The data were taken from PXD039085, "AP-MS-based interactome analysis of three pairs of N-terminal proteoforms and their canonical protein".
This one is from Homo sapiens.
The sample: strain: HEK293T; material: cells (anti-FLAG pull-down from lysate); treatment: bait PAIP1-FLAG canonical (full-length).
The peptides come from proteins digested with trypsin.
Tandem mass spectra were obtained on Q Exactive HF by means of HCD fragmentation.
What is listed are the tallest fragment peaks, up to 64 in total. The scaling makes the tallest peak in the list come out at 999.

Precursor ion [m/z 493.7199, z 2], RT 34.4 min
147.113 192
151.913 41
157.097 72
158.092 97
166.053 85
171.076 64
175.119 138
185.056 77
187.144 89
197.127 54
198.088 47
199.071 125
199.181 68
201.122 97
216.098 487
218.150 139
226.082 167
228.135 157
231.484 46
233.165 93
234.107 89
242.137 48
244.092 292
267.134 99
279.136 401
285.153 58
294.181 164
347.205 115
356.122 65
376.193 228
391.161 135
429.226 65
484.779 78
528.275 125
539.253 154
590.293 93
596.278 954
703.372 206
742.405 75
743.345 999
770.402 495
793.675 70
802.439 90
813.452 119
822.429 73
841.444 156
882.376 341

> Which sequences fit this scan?
NEFGYSNR (firm)

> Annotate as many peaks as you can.
158.092 [y1-NH3] | 175.119 [y1] | 216.098 [a2] | 226.082 [b2-H2O] | 244.092 [b2] | 376.193 [y3] | 391.161 [b3] | 539.253 [y4] | 596.278 [y5] | 743.345 [y6]

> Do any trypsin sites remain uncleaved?
It has none.

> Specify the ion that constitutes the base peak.
At m/z 743.345 the ion is y6, which denotes the last 6 residues (FGYSNR), charge 1+.